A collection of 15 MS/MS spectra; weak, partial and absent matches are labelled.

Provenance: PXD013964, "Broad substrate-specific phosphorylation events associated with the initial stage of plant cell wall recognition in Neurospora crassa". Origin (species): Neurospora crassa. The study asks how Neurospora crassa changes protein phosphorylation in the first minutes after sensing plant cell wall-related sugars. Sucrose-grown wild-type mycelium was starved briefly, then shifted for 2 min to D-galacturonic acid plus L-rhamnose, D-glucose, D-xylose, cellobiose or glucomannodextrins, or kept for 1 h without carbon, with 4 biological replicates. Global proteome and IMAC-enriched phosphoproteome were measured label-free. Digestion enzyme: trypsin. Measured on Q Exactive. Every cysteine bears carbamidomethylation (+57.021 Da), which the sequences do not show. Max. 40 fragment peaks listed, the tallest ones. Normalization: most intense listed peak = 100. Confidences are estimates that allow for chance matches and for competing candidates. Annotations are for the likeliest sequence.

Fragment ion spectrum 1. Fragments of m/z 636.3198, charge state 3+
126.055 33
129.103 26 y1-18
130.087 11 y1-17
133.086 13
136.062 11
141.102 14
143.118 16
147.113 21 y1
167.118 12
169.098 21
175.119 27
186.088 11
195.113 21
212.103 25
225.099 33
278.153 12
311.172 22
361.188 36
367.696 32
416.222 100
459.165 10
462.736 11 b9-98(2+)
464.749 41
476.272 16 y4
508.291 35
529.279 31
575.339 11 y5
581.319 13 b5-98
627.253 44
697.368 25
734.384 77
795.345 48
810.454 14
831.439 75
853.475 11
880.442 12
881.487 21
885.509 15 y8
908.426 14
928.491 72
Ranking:
  RNQS(+79.97)LSANAPNVVLTDK	0.60
  RNQSLS(+79.97)ANAPNVVLTDK	0.30
Organism: Neurospora crassa

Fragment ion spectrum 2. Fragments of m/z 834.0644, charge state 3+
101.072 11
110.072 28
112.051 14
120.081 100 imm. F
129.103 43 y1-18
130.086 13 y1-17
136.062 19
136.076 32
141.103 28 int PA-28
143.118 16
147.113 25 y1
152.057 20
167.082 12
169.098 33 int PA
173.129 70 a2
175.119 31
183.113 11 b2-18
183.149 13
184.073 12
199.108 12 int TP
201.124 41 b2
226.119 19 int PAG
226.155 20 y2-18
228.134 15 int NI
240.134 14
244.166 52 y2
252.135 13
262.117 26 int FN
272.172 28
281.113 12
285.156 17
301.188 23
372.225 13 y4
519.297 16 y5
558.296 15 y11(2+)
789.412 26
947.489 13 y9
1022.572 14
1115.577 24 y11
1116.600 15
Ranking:
  SIFNVESTT(+79.97)PAGTPASNNIFGAPK	0.40
  SIFNVESTTPAGT(+79.97)PASNNIFGAPK	0.25
  SIFNVES(+79.97)TTPAGTPASNNIFGAPK	0.10
  SIFNVEST(+79.97)TPAGTPASNNIFGAPK	0.10
Organism: Neurospora crassa

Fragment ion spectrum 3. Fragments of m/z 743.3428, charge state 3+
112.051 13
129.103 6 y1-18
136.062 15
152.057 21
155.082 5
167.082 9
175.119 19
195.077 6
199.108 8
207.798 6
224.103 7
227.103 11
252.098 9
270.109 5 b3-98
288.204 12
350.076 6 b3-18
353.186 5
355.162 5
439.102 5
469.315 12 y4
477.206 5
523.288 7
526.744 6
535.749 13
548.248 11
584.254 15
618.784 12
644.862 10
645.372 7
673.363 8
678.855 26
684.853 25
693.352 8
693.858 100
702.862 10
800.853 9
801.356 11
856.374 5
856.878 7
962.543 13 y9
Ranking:
  (+42.01)-SAS(+79.97)PAGAPPT(+79.97)GVAPNGPQPPKK	0.25
  (+42.01)-S(+79.97)AS(+79.97)PAGAPPTGVAPNGPQPPKK	0.20
  (+42.01)-S(+79.97)ASPAGAPPT(+79.97)GVAPNGPQPPKK	0.15

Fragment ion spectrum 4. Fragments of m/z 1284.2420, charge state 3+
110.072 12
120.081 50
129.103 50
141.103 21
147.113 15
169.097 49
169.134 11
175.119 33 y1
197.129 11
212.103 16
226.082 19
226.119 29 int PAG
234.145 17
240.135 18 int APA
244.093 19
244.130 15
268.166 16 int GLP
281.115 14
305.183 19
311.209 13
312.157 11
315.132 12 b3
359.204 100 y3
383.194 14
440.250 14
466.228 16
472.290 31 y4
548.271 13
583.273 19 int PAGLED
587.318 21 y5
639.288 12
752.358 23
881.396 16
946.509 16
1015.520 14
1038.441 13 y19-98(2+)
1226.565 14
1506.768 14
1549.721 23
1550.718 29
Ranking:
  NAEGLPTTVDEVLAPAVPAGLEDGES(+79.97)DDEYEDIPSR	0.60

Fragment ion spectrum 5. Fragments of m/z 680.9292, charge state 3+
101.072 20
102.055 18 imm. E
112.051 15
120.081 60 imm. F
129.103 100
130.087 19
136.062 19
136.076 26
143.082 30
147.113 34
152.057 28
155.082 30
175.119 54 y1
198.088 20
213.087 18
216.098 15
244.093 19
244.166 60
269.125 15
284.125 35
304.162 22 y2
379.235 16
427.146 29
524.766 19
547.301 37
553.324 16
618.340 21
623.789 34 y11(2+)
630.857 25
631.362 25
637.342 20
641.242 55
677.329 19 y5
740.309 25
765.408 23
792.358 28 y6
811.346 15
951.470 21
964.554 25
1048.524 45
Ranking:
  S(+79.97)MSM(+15.99)DFPGDGKDLMEER	0.45
  S(+79.97)M(+15.99)SMDFPGDGKDLMEER	0.30
  SM(+15.99)S(+79.97)MDFPGDGKDLMEER	0.10
Organism: Neurospora crassa

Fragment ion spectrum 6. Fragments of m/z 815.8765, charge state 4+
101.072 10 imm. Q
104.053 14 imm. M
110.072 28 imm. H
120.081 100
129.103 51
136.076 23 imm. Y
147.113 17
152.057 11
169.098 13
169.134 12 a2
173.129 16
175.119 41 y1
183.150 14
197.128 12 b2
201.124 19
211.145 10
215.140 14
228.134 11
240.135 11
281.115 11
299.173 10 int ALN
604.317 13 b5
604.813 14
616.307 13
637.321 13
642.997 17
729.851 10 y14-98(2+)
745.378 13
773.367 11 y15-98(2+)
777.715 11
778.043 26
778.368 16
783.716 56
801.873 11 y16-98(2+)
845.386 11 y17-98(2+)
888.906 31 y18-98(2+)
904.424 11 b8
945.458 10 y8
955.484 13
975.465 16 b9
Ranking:
  VPLMYNADALNALSSGSGGS(+79.97)SSRPQTGYSHR	0.25
  VPLMYNADALNALSSGSGGSS(+79.97)SRPQTGYSHR	0.20
  VPLMYNADALNALSSGSGGSSS(+79.97)RPQTGYSHR	0.15
  VPLMYNADALNALSSGSGGSSSRPQTGYS(+79.97)HR	0.10

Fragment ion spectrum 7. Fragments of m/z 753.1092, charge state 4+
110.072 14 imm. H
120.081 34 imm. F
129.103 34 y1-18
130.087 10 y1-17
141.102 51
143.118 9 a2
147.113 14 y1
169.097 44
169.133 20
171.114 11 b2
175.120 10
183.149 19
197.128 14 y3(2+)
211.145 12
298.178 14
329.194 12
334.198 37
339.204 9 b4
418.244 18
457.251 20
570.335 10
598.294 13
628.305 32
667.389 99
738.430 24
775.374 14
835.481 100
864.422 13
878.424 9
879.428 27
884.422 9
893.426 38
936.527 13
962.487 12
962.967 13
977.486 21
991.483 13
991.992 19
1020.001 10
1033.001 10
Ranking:
  VAPAAGASPSAKPQYTQHPM(+15.99)SDAIGS(+79.97)FVK	0.20
  VAPAAGAS(+79.97)PSAKPQYTQHPM(+15.99)SDAIGSFVK	0.15
  VAPAAGASPSAKPQY(+79.97)TQHPM(+15.99)SDAIGSFVK	0.15
  VAPAAGASPSAKPQYTQHPM(+15.99)S(+79.97)DAIGSFVK	0.05

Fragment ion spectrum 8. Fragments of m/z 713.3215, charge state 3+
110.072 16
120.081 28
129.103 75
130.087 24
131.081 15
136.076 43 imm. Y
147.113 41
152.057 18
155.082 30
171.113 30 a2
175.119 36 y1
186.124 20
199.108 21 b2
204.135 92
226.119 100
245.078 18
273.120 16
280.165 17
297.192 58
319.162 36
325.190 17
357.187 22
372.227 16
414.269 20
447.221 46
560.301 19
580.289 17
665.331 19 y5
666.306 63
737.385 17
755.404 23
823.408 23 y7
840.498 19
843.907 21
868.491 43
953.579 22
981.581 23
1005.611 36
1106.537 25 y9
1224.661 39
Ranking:
  TPSS(+79.97)PPRNDPWSAYAQQR	0.60
  TPS(+79.97)SPPRNDPWSAYAQQR	0.20
  T(+79.97)PSSPPRNDPWSAYAQQR	0.05
Organism: Neurospora crassa

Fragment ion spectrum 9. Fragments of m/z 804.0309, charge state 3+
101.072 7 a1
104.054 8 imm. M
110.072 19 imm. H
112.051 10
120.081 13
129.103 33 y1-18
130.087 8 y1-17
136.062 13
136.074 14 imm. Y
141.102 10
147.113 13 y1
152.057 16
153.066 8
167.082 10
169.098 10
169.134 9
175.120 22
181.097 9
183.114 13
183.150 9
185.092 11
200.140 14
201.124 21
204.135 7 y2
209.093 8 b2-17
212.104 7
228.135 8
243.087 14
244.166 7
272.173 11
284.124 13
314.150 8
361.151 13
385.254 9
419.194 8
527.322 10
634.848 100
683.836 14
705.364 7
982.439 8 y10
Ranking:
  QPTNPS(+79.97)VTTLTAHGGYGMQANGK	0.20
  QPTNPSVTTLT(+79.97)AHGGYGMQANGK	0.15
  QPT(+79.97)NPSVTTLTAHGGYGMQANGK	0.15
  QPTNPSVTT(+79.97)LTAHGGYGMQANGK	0.10

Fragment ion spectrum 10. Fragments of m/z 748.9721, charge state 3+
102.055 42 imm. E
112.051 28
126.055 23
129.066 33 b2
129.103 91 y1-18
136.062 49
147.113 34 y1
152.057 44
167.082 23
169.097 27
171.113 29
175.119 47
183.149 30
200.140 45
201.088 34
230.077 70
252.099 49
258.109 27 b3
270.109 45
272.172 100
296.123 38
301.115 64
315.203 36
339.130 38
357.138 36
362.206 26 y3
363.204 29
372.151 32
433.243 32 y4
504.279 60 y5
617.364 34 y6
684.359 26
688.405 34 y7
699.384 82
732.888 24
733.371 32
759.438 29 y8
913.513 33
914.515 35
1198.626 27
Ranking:
  GAEGDEEGGSDTAT(+79.97)EAAIAANTK	0.60
  GAEGDEEGGSDT(+79.97)ATEAAIAANTK	0.20
  GAEGDEEGGS(+79.97)DTATEAAIAANTK	0.10
Organism: Neurospora crassa

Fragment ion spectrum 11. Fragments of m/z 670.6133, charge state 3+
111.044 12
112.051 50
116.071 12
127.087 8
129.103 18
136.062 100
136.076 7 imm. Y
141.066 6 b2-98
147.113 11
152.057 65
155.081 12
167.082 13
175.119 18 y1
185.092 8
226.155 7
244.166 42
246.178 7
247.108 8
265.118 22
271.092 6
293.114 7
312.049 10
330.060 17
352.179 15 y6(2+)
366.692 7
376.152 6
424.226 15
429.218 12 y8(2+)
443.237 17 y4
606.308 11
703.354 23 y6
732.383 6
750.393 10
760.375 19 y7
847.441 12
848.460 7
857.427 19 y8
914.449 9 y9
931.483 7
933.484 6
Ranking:
  AS(+79.97)PGPSEDSSTGPGPYGPNR	0.50
  ASPGPSEDSS(+79.97)TGPGPYGPNR	0.15
  ASPGPSEDS(+79.97)STGPGPYGPNR	0.10
  ASPGPS(+79.97)EDSSTGPGPYGPNR	0.10

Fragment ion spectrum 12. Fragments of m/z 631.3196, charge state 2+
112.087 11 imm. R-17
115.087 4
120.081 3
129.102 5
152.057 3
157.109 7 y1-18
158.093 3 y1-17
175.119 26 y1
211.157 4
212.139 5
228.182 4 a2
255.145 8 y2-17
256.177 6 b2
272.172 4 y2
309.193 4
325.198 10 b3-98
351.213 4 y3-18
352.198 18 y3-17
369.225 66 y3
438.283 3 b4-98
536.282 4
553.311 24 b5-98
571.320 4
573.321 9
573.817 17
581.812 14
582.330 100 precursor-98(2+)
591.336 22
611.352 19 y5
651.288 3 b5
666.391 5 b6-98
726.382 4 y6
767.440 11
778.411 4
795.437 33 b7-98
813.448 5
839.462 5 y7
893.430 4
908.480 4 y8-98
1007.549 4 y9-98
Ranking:
  RVS(+79.97)LDLEPPR	0.99
Monoisotopic mass: 1260.6228 Da
Organism: Neurospora crassa

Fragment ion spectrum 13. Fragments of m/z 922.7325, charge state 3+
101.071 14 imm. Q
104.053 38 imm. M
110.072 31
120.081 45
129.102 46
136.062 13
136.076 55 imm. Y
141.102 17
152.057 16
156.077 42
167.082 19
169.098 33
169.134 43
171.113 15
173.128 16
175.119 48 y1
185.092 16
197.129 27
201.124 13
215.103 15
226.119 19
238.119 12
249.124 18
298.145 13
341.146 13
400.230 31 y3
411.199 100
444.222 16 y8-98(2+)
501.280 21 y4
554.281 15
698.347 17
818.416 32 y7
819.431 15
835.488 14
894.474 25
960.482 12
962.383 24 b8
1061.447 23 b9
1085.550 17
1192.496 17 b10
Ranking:
  RPEGYDDEVMVYEPTS(+79.97)PGYTPQR	0.85
Monoisotopic mass: 2765.1680 Da
Organism: Neurospora crassa

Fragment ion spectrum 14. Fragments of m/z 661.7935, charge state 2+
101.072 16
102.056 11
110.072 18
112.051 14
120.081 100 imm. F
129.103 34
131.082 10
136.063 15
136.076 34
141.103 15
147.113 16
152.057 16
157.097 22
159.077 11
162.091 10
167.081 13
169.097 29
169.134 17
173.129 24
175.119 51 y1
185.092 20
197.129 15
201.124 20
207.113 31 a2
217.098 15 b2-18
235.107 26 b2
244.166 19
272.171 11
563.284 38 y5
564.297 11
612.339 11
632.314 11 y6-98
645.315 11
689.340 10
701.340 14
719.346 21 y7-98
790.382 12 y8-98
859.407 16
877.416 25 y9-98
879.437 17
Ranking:
  FSLSASS(+79.97)PFGSR	0.95
  FSLSAS(+79.97)SPFGSR	0.05
Monoisotopic mass: 1321.5704 Da
Organism: Neurospora crassa

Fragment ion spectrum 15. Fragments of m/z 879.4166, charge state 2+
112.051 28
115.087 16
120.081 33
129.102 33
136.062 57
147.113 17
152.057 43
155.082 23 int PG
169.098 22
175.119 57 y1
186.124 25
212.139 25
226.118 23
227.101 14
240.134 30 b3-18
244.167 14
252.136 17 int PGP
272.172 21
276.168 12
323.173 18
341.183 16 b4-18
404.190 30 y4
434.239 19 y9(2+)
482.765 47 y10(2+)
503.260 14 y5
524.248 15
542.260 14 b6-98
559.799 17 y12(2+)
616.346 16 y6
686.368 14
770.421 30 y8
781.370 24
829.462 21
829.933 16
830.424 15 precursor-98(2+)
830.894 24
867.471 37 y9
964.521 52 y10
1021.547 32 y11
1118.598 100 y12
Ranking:
  GSLTNS(+79.97)PGPPPGLVGGDR	0.75
  GSLT(+79.97)NSPGPPPGLVGGDR	0.20
Organism: Neurospora crassa